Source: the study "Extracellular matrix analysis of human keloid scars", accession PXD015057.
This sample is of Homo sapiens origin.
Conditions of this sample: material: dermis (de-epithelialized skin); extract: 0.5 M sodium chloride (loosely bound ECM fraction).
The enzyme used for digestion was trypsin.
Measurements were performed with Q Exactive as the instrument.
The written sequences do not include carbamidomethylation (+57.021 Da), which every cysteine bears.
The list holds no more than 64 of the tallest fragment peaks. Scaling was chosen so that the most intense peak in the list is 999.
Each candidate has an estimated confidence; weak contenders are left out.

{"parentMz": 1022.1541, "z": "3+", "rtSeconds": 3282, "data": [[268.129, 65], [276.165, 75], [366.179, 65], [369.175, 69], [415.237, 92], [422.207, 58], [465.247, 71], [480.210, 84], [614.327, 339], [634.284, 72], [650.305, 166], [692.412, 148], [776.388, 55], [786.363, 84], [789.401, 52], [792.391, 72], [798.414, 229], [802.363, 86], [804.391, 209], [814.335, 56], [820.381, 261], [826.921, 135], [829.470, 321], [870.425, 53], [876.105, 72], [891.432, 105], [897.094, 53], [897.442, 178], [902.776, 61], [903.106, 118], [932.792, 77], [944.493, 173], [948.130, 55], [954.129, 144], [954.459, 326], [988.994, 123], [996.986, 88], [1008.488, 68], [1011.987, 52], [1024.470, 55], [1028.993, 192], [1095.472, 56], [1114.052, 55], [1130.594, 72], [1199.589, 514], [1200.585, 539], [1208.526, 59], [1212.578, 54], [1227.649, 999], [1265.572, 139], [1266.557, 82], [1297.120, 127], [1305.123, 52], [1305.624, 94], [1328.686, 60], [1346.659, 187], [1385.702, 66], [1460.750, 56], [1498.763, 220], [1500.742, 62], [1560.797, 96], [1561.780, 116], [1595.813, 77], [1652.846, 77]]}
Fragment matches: 276.165 = y2 +TR | 692.412 = y6 | 829.470 = y7 +H | 415.237 = y7++ | 944.493 = y8 +D | 1130.594 = y10 +SV | 1227.649 = y11 +P | 614.327 = y11++ | 1328.686 = y12 +T | 1385.702 = y13 +G | 1498.763 = y14 +P[Oxidation] | 1595.813 = y15 +P | 798.414 = y15++ | 1652.846 = y16 +G | 826.921 = y16++ | 1028.993 = y20++ | 1114.052 = y22++ +GL | 1297.120 = y26++ | 954.129 = y29+++ +P[Oxidation]GP | 1008.488 = b11 | 1265.572 = b14 +P[Oxidation]GS | 789.401 = y15-H2O++ | 891.432 = y17-H2O++ | 996.986 = y20-CH4SO++ | 268.129 = internal P[Oxidation]GP | 369.175 = internal PP[Oxidation]GT | 954.459 = y29+++ isotope
Suggested sequence: GFP[Oxidation]GPPGPDGLP[Oxidation]GSM[Oxidation]GPP[Oxidation]GTPSVDHGFLVTR (low); alternatively GFPGPP[Oxidation]GPDGLP[Oxidation]GSM[Oxidation]GPP[Oxidation]GTPSVDHGFLVTR (very low); alternatively GFP[Oxidation]GPP[Oxidation]GPDGLP[Oxidation]GSMGPP[Oxidation]GTPSVDHGFLVTR (very low)
These differ only in where the modification sits.